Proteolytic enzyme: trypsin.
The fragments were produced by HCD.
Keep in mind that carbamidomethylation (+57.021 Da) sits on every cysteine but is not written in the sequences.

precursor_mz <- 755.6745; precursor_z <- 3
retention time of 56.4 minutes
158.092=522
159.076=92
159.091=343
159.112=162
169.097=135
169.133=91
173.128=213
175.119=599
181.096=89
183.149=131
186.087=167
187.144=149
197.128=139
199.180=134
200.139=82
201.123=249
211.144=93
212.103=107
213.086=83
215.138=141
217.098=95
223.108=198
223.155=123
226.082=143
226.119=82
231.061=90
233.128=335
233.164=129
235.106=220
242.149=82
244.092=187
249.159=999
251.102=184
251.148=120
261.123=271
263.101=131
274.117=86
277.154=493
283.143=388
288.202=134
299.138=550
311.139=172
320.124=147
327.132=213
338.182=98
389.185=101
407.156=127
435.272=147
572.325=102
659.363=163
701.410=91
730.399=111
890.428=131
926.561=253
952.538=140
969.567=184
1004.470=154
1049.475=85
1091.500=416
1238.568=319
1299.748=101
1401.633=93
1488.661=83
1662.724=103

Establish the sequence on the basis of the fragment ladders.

Given a precursor m/z of 755.6745 and a charge of 3+, the neutral mass equals 2264.002 Da.

Here is the y series, read from the C-terminus and starting from water plus a proton (19.018):
y1 175.119: +156.101 = R
y2 288.202: +113.083 = L/I
y3 435.272: +147.070 = F
y4 572.325: +137.053 = H
y5 659.363: +87.038 = S
y6 730.399: +71.036 = A
y7 890.428: +160.029 = C(+57.02)
y8 1004.470: +114.042 = N
y9 1091.500: +87.030 = S
y10 1238.568: +147.068 = F
y11 1401.633: +163.065 = Y
y12 1488.661: +87.028 = S
y14 1662.724: +174.063 = maybe S + S
Subtracting the last y ion from MH+: 602.28 = an open gap

The steps fix [gap 602.28][gap 174.063]SYFSNCASHFLR, where a mass stands for residues that they leave open. Read L as L or I.

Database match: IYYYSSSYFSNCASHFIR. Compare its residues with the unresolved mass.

602.28: IYYY, 602.274 by calculation
174.063: SS, 174.064 by calculation
The peptide's calculated mass is 2264.000 Da.

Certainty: almost certain, 99%
Fragment matches:
175.119: y1
288.202: y2
435.272: y3
572.325: y4
659.363: y5
730.399: y6
890.428: y7
1004.470: y8
1091.500: y9
1238.568: y10
1401.633: y11
1488.661: y12
1662.724: y14
277.154: b2
158.092: y1-NH3
249.159: a2